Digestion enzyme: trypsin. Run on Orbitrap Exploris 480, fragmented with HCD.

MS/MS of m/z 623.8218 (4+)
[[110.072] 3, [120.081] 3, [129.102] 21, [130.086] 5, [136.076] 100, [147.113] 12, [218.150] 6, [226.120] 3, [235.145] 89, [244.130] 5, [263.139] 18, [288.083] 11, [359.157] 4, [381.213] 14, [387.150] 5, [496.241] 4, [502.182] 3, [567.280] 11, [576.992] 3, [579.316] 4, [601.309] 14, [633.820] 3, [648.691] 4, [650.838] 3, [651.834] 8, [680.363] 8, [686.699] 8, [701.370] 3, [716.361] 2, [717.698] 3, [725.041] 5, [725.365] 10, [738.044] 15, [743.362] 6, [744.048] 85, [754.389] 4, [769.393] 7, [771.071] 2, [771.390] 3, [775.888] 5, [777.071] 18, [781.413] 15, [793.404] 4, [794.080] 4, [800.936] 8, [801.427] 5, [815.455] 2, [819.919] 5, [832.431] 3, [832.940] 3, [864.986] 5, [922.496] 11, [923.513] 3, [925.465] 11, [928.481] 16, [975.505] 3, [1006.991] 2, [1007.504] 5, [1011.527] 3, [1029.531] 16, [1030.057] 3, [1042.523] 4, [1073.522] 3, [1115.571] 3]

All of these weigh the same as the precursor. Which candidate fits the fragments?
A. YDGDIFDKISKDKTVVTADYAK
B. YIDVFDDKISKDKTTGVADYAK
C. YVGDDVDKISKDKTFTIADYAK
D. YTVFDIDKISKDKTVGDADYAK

The answer is C. A count of matched b and y ions gives 6 for A, 7 for B, 20 for C and 6 for D.

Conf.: 99%
Fragment ions: 120.081 -> immonium F; 129.102 -> y1-H2O; 130.086 -> y1-NH3; 136.076 -> immonium Y; 147.113 -> y1; 218.150 -> y2; 235.145 -> a2; 244.130 -> internal DK; 263.139 -> b2; 288.083 -> internal GDD; 381.213 -> y3; 387.150 -> internal VGDD; 496.241 -> y4; 567.280 -> y5; 576.992 -> y15^3; 579.316 -> y10^2; 680.363 -> y6; 686.699 -> y18^3; 725.041 -> y19^3; 744.048 -> y20^3; 777.071 -> y21^3; 781.413 -> y7; 800.936 -> y14^2; 864.986 -> y15^2; 922.496 -> y16^2; 928.481 -> y8; 1011.527 -> y9-H2O; 1029.531 -> y9; 1115.571 -> y20^2